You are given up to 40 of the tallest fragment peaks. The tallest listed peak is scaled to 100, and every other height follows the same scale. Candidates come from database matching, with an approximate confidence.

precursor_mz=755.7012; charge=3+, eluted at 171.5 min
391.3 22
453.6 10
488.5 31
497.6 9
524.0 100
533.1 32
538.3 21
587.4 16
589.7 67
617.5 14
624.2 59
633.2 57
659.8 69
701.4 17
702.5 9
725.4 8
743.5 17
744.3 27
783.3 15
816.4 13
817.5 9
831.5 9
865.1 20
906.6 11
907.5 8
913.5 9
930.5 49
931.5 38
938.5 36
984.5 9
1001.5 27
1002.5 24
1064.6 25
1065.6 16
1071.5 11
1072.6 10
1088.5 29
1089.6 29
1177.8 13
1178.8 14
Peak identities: y3 +SER 391.3, y4 +F 538.3, y5 +Y 701.4, y6 +D 816.4, y7 +N 930.5, y8 +A 1001.5, y9 +S 1088.5, b5 743.5, b6 +Y 906.6, b8 +SA 1064.6, b8^2+ 533.1, b9 +L 1177.8, b9^2+ 589.7, b10^2+ +S 633.2, y7-NH3 913.5, y8-NH3 984.5, y9-NH3 1071.5, b10-H2O^2+ 624.2, b11-H2O^2+ 659.8, b12^2+ or b5-H2O 725.4, y5 13C 702.5, y6 13C 817.5, b6 13C 907.5, y7 13C 931.5, b8 13C 1065.6
Proposed peptide: [+229.1629]-PSESIYSALSANDYFSER
Match confidence: near certain
Modified residues: a TMT 6/10/11-plex tag on the N-terminus | Molecular formula: C97[13C]4H150N23[15N]O35 | Mass error: +0.8 ppm | Share of listed intensity explained: 64% | Bond coverage: 10 of 17 | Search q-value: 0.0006 | Protein match: Serine protease FAM111B (FAM111B, Q6SJ93) | Protein positions: 103-120 | Observed mass: 2264.082 Da | Residues whose order the peaks leave open: P1-I5, S7-A8, S16-R18

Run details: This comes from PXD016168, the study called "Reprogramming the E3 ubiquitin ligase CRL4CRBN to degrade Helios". Sample origin: Homo sapiens. The sample: run type: fraction series; strain: Jurkat; material: cells; health: T-cell acute lymphoblastic leukemia cell line; time: 4 hours; tmt channels: vehicle (DMSO) x3, ALV1 1 µM, ALV2 1 µM; fraction: 20. Proteins were proteolysed with trypsin. Instrument: Orbitrap Fusion Lumos; fragmentation: CID. Fragment masses are of low resolution, good to about 0.5 m/z.